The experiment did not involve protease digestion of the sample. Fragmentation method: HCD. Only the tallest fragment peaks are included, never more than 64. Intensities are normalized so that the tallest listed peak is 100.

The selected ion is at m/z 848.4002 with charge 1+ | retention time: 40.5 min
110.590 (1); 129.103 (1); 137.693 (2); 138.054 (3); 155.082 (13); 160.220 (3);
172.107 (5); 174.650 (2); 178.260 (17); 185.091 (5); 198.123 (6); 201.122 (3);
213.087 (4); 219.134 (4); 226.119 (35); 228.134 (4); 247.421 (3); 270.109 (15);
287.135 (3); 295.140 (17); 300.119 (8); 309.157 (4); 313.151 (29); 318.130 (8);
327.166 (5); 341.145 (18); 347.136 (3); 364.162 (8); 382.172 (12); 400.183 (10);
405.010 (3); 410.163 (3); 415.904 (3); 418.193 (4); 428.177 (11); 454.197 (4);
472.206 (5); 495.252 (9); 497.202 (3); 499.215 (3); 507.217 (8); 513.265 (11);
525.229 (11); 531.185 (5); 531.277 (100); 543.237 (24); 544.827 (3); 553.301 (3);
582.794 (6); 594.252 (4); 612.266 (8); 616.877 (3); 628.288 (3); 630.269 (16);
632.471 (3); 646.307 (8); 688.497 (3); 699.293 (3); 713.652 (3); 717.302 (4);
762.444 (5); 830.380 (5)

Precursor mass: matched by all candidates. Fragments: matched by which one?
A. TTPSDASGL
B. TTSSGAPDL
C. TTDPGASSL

Which one? C, TTDPGASSL.

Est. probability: 0.99
Fragment ions: 201.122 (y2-H2O), 219.134 (y2), 226.119 (int(PGA)), 270.109 (int(DPG)), 313.151 (int(PGAS)), 318.130 (b3), 341.145 (int(DPGA)), 400.183 (int(PGASS)), 454.197 (b5-H2O), 472.206 (b5), 513.265 (y6-H2O), 525.229 (b6-H2O), 531.277 (y6), 543.237 (b6), 612.266 (b7-H2O), 628.288 (y7-H2O), 630.269 (b7), 646.307 (y7), 699.293 (b8-H2O), 717.302 (b8), 830.380 (p-H2O)